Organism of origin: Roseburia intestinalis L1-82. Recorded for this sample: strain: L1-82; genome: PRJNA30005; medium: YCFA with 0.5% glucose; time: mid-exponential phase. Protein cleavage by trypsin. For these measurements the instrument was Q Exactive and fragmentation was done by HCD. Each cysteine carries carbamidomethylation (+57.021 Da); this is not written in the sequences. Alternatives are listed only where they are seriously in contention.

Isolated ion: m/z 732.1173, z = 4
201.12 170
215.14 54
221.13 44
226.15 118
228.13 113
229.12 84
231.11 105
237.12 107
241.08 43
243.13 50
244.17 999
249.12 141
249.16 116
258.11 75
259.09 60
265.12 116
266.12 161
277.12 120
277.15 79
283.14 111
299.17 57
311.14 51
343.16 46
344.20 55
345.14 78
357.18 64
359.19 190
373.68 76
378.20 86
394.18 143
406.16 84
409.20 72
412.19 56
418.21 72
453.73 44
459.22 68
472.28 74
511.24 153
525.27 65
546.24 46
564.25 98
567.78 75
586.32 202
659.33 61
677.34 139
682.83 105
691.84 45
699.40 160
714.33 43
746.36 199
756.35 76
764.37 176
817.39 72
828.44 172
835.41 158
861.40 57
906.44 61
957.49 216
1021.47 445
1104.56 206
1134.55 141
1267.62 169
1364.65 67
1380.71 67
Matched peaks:
int. SL 201.12
int. EL-CO 215.14
int. FT-CO 221.13
y2-H2O 226.15
int. LN 228.13
int. DI 229.12
int. FT-H2O 231.11
int. TY-CO 237.12
int. EE-H2O 241.08
int. EL 243.13
y2 244.17
int. FT 249.12
int. YL-CO 249.16
int. AAD 258.11
int. EE 259.09
int. TY 265.12
b3 266.12
int. FE 277.12
int. YL 277.15
int. YF-CO 283.14
int. YF 311.14
int. NID 343.16
int. SAAD 345.14
int. ELN 357.18
y3 359.19
b9-H2O++ 373.68
int. TYL 378.20
int. FTY-H2O 394.18
int. FEE 406.16
b10-H2O++ 409.20
int. FTY 412.19
b10++ 418.21
b11++ 453.73
y4 472.28
b12++ 511.24
int. IFTY 525.27
b7-H2O 546.24
b7 564.25
b13++ 567.78
y5 586.32
b8-H2O 659.33
b8 677.34
b15-H2O++ 682.83
b15++ 691.84
y6 699.40
b9-H2O 746.36
b9 764.37
b10-H2O 817.39
y7 828.44
b10 835.41
b11 906.44
y8 957.49
b12 1021.47
y9 1104.56
b13 1134.55
y10 1267.62
b15-H2O 1364.65
y11 1380.71
Potential peptides:
  AGHPGGSLSAADIFTYLYFEELNIDPK 99%
Modifications: none
Error: +5.8 ppm
Explained intensity: 95%
Bonds covered: 19 of 26
From protein: Transketolase 1 (tktA, C7GFA3)
Location: 26-52
Protein's organism: Roseburia intestinalis